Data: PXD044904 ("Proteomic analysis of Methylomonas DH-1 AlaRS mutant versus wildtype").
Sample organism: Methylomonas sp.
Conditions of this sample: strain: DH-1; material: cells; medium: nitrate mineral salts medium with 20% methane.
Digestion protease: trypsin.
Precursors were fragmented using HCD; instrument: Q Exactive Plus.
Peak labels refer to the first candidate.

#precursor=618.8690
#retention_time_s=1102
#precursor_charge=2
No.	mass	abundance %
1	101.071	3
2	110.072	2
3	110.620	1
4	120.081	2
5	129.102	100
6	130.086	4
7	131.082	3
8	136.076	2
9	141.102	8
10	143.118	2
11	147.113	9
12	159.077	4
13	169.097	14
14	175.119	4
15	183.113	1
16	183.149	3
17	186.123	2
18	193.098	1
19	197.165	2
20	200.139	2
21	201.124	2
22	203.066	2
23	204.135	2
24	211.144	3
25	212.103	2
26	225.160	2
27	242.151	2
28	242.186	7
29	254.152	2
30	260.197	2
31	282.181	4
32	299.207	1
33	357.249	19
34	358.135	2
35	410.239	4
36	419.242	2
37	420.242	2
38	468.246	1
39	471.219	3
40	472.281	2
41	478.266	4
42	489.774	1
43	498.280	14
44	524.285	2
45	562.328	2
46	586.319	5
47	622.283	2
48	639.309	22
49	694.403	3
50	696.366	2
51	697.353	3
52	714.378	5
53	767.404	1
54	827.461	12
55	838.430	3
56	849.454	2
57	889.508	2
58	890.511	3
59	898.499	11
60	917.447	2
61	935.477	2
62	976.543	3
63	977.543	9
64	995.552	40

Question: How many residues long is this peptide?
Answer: 11 residues in total.

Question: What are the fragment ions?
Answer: y1 +K = 147.113, y2 +L = 260.197, y3 +P = 357.249, y4 +D = 472.281, y5 +N = 586.319, y6 +Q = 714.378, y7 +L = 827.461, y8 +A = 898.499, y9 +P = 995.552, y9 2+ = 498.280, y10 2+ +K = 562.328, b2 +LK = 242.186, b9 = 977.543, y1-H2O = 129.102, y1-NH3 = 130.086, y6-H2O = 696.366, y6-NH3 = 697.353, b2-NH3 = 225.160, internal-PAL = 282.181, internal-QND = 358.135, internal-PALQ = 410.239, internal-LQND = 471.219, internal-PALQN = 524.285, internal-PALQND = 639.309, immonium Q = 101.071

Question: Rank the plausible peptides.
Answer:
  LKPALQNDPLK: 99%

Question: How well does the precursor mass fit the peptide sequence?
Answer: Computed m/z 618.8692, giving -0.3 ppm error.

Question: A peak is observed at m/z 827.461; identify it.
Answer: m/z 827.461 is assigned as y7, that is, the last 7 residues (LQNDPLK), charge 1+.

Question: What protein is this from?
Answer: CRISPR-associated protein Csy3 (A1355_18095, A0A177PBH1, Methylomonas koyamae), residues 52 to 62.

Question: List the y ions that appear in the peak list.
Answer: y1, y2, y3, y4, y5, y6, y7, y8, y9 and y10.